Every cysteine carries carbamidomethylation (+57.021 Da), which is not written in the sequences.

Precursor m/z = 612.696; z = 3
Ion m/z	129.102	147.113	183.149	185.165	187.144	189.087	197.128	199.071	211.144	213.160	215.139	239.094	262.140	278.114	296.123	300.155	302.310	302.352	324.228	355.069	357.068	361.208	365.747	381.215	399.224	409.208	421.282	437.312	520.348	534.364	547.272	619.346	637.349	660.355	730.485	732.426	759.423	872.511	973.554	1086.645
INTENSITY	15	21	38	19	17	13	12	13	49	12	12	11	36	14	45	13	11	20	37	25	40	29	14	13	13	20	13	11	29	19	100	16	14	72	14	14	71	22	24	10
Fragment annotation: 129.102 is y1-18, 147.113 is y1, 183.149 is internal PL-28, 185.165 is internal LV-28, 187.144 is internal LT-28, 189.087 is a2, 197.128 is internal LT-18, 199.071 is b2-18, 211.144 is internal PL, 213.160 is internal LV, 215.139 is internal LT, 262.140 is y2, 296.123 is b3-18, 300.155 is internal LGE, 324.228 is internal LPL, 361.208 is y3, 399.224 is internal VLGE, 409.208 is b4-18, 421.282 is internal PLPL, 437.312 is internal LPLI, 534.364 is internal PLPLI, 547.272 is y5, 619.346 is b6-18, 637.349 is b6, 660.355 is y6, 732.426 is b7-18, 759.423 is y7, 872.511 is y8, 973.554 is y9, 1086.645 is y10
Top candidate: ESPLPLILTLVLGEVDK (prob. 99%)
Formula: C85H146N18O26 | Explained intensity: 81% | Bonds covered: 10 of 16 | Order not shown by the fragments: E1-L6, G13-E14

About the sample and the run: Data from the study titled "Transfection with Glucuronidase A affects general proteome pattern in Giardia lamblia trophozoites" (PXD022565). The sample was sourced from Giardia duodenalis assemblage B. Recorded for this sample: strain: WBC6; material: trophozoites; genotype: wild type (untransfected); medium: modified TYI-S-33. Digest: trypsin. Mass spectrometer Q Exactive HF, fragmentation HCD.